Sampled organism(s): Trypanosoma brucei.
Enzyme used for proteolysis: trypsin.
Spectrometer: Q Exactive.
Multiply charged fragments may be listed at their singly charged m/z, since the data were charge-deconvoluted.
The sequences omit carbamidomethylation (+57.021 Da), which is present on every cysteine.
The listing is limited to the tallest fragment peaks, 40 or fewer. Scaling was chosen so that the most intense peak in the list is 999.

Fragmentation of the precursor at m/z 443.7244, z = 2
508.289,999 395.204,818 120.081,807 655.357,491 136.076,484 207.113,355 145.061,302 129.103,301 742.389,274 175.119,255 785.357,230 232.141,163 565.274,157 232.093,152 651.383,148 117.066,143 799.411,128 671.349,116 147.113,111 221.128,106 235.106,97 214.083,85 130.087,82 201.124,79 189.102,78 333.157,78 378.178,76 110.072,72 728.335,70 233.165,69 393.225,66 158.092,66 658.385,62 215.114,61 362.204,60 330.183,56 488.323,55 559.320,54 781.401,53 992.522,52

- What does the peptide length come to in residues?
  The peptide is 8 residues long.

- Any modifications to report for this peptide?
  No.

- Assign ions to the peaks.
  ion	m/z
y1	175.119
y2	232.141
y3	395.204
y4	508.289
y5	655.357
y6	742.389
y7	799.411
b2	145.061
b3	232.093
y1-NH3	158.092
y2-NH3	215.114
y3-NH3	378.178
y7-H2O	781.401
b3-H2O	214.083
a2	117.066
internal SF-CO	207.113
internal SF	235.106
imm(F)	120.081
imm(Y)	136.076

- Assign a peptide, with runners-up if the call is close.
  SGSFLYGR
P(correct): 0.99
Other candidates: n/a

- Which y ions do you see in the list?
  y1, y2, y3, y4, y5, y6 and y7.

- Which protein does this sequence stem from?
  Elongation factor 1 gamma, putative (Tb11.01.4750, Q382L7), residues 210 to 217 (other genes whose proteins hold it: 1).

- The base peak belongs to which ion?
  It is y4 at m/z 508.289: the last 4 residues (LYGR), charge 1+.

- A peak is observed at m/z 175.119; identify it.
  m/z 175.119 is due to y1, that is, the last residue (R), charge 1+.